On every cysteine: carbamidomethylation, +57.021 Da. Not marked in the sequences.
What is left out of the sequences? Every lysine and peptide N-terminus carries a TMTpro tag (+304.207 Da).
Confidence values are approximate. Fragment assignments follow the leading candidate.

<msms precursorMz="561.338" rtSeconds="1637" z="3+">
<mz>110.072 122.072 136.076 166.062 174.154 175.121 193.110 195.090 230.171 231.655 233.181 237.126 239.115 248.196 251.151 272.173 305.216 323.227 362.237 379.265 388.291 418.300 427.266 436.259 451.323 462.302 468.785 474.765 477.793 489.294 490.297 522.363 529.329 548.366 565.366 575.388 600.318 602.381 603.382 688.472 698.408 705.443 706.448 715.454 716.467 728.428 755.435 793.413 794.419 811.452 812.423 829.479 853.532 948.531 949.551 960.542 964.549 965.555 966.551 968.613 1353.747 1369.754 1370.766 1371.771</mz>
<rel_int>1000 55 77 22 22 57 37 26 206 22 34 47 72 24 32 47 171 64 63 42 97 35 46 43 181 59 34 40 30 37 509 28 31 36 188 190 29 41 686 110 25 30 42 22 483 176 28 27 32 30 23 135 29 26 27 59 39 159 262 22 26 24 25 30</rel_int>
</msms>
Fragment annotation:
| m/z | ion |
|---|---|
| 110.072 | H immonium |
| 603.382 | b3 |
| 490.297 | b2 |
| 716.467 | b4 |
| 575.388 | a3 |
| 565.366 | y2 |
| 451.323 | y1 |
| 728.428 | y3 |
| 305.216 | tag ion |
| 829.479 | y4 |
| 688.472 | a4 |
| 136.076 | Y immonium |
| 239.115 | int. HT |
| 362.237 | b1 |
| 462.302 | a2 |
| 427.266 | b5(2+) |
| 474.765 | y5-H2O(2+) |
| 468.785 | b6-H2O(2+) |
| 251.151 | int. IH |
| 477.793 | b6(2+) |
| 853.532 | b5 |
| 948.531 | y5-H2O |
Sequence: GQLIHTYNK (99%)
PTMs: only the fixed ones; Formula: C64[13C]14H126N16[15N]4O20; Calculated monoisotopic mass: 1680.9808 Da; Matched intensity: 68%; Organism: Mus musculus; Precursor neutral mass: 1680.992 Da

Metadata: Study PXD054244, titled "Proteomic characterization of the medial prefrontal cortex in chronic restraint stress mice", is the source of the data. Organism of origin: Mus musculus. Sample conditions: material: medial prefrontal cortex. The sample was digested using trypsin. Spectra from Orbitrap Fusion Lumos.